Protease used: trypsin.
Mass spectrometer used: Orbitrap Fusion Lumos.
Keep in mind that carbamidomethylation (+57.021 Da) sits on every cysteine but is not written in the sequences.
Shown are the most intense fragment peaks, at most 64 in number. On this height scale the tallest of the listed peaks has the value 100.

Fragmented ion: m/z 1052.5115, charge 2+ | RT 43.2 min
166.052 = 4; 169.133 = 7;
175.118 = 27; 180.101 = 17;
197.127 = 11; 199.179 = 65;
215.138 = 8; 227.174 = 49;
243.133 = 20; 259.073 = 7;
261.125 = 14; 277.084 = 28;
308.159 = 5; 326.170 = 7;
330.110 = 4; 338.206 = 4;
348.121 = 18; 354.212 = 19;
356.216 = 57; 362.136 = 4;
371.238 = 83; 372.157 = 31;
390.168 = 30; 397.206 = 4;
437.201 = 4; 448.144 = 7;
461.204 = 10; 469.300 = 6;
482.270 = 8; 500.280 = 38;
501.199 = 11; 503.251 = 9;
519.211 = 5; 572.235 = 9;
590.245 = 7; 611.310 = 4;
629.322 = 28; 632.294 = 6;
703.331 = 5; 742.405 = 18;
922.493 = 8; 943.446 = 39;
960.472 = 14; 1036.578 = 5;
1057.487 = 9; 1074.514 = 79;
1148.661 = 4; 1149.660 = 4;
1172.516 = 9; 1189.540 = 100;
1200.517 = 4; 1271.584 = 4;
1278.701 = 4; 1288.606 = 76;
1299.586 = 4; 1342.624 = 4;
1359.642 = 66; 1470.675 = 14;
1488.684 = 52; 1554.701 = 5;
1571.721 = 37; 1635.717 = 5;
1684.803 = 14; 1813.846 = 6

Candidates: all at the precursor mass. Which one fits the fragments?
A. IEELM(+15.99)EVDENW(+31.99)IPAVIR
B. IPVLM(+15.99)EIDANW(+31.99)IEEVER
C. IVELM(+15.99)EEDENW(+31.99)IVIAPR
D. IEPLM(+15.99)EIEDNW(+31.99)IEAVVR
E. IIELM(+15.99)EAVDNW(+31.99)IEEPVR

Best fit: E
b and y ions matched: 3 for A, 2 for B, 1 for C, 2 for D and 15 for E.

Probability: 0.90
Fragment annotation: [(169.133, "internal-PV-28"), (175.118, "y1"), (197.127, "internal-PV"), (199.179, "a2"), (215.138, "internal-IE-28"), (227.174, "b2"), (243.133, "internal-IE"), (259.073, "internal-M(+15.99)E-18"), (261.125, "internal-LM(+15.99)"), (277.084, "internal-M(+15.99)E"), (308.159, "internal-EPV-18"), (326.170, "internal-EPV"), (330.110, "internal-M(+15.99)EA-18"), (338.206, "b3-18"), (348.121, "internal-M(+15.99)EA"), (354.212, "y3-17"), (356.216, "b3"), (371.238, "y3"), (372.157, "internal-ELM(+15.99)-18"), (390.168, "internal-ELM(+15.99)"), (448.144, "internal-DNW(+31.99)"), (461.204, "internal-LM(+15.99)EA"), (469.300, "b4"), (482.270, "y4-18"), (500.280, "y4"), (503.251, "internal-IELM(+15.99)"), (519.211, "internal-ELM(+15.99)E"), (590.245, "internal-W(+31.99)IEE"), (611.310, "y5-18"), (629.322, "y5"), (742.405, "y6"), (943.446, "y7-17"), (960.472, "y7"), (1057.487, "y8-17"), (1074.514, "y8"), (1172.516, "y9-17"), (1189.540, "y9"), (1271.584, "y10-17"), (1288.606, "y10"), (1342.624, "y11-17"), (1359.642, "y11"), (1470.675, "y12-18"), (1488.684, "y12"), (1571.721, "y13-64"), (1635.717, "y13"), (1684.803, "y14-64"), (1813.846, "y15-64")]